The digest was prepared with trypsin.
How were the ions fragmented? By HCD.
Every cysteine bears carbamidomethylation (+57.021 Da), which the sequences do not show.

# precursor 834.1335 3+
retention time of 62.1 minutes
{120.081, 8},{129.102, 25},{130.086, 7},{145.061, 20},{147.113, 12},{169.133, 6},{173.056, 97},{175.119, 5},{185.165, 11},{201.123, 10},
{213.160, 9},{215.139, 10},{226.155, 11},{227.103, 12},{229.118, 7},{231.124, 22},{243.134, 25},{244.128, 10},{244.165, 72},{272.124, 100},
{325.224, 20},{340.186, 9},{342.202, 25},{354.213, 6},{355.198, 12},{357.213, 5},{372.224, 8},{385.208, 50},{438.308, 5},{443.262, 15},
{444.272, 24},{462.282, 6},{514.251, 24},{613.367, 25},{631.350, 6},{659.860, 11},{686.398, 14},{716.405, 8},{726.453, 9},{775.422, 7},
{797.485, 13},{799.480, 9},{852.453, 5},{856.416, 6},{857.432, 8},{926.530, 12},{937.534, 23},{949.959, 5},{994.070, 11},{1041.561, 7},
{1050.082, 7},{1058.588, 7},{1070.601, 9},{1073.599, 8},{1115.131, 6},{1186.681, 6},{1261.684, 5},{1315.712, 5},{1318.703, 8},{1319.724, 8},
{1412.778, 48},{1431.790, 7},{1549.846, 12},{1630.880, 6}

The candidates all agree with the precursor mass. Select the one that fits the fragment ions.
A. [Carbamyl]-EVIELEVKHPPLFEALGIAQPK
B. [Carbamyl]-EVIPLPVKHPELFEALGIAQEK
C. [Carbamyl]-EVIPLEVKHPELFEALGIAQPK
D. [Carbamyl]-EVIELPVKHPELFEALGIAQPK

Answer: D, [Carbamyl]-EVIELPVKHPELFEALGIAQPK. Matched b and y fragment ions: 19 for A, 6 for B, 20 for C and 22 for D.

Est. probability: 0.99
Identified fragments: 147.113 y1 +K, 244.165 y2 +P, 372.224 y3 +Q, 443.262 y4 +A, 613.367 y6 +GI, 726.453 y7 +L, 797.485 y8 +A, 926.530 y9 +E, 1073.599 y10 +F, 1186.681 y11 +L, 1412.778 y13 +PE, 1549.846 y14 +H, 775.422 y14^2, 937.534 y17^2 +PVK, 994.070 y18^2 +L, 1058.588 y19^2 +E, 1115.131 y20^2 +I, 173.056 b1 +[Carbamyl]-E, 272.124 b2 +V, 385.208 b3 +I, 514.251 b4 +E, 852.453 b14^2, 129.102 y1-H2O, 130.086 y1-NH3, 226.155 y2-H2O, 354.213 y3-H2O, 355.198 y3-NH3, 1050.082 y19-NH3^2, 1070.601 b9-H2O, 145.061 a1, 244.128 a2, 357.213 a3, 185.165 VI-CO internal, 213.160 VI internal, 215.139 IE-CO internal, 227.103 PE internal, 243.134 IE internal, 325.224 PVK internal, 340.186 ELP internal, 342.202 VIE internal, 438.308 LPVK internal, 462.282 PVKH internal, 120.081 imm(F)